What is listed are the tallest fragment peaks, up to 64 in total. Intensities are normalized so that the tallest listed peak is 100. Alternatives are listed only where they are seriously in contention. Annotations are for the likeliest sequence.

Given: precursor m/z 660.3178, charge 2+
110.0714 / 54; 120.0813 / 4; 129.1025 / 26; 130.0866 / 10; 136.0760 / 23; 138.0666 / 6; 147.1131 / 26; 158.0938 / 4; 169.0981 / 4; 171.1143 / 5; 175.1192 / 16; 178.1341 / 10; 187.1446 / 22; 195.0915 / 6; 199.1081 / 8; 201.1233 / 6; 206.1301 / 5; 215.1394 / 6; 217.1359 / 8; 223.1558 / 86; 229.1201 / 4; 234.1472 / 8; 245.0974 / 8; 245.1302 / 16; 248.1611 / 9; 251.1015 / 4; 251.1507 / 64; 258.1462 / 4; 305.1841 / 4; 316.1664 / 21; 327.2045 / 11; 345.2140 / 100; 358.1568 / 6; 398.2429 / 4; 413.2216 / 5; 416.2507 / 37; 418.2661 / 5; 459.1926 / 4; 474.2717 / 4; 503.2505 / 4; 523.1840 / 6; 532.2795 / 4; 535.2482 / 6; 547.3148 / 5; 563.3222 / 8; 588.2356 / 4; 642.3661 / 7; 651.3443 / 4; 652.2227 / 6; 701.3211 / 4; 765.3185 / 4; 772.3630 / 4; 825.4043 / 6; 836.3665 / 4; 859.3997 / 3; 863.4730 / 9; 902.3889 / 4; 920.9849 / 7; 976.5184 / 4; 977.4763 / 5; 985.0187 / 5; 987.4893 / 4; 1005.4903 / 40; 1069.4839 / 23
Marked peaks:
147.1131	y1
234.1472	y2
305.1841	y3
418.2661	y4
547.3148	y5
825.4043	y7
1069.4839	y9
535.2482	y9++
251.1507	b2
902.3889	b7
129.1025	y1-H2O
130.0866	y1-NH3
1005.4903	y9-CH4SO
503.2505	y9-CH4SO++
223.1558	a2
523.1840	internal PM(+15.99)YD
765.3185	internal PM(+15.99)YDEL
110.0714	imm. H
136.0760	imm. Y
Candidate: HLPM(+15.99)YDELASK
Confidence: firm
Other candidates: none close
Modified residues: oxidation on M4
Theoretical neutral mass: 1318.6227 Da
Mass error: -1.3 ppm
Share of listed intensity explained: 48%
Bond coverage: 7 of 10
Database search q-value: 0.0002
Observed mass: 1318.621 Da

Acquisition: The digesting enzyme was trypsin. Acquired with HCD fragmentation.